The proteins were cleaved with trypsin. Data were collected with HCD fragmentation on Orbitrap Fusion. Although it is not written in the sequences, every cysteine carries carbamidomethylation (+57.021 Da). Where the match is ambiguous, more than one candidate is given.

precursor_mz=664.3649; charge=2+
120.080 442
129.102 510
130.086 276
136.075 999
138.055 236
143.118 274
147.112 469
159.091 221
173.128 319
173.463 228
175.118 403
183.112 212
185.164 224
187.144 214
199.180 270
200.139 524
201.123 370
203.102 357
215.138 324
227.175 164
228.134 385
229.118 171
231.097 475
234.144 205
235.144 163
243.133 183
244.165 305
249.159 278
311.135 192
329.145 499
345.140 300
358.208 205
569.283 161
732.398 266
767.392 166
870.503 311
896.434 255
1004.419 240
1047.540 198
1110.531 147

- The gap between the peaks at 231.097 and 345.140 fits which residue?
  Measured gap 114.043 versus residue mass 114.043: a match to asparagine (N).

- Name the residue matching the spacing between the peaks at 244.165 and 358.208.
  The spacing of 114.043 matches asparagine (N), whose residue mass is 114.043.

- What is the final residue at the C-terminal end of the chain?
  Lysine [K].

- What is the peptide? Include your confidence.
  TENINATLINPK
Est. probability: 99%

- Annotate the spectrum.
  129.102 y1-H2O, 231.097 b2, 147.112 y1, 203.102 a2, 870.503 y8, 244.165 y2, 345.140 b3, 130.086 y1-NH3, 358.208 y3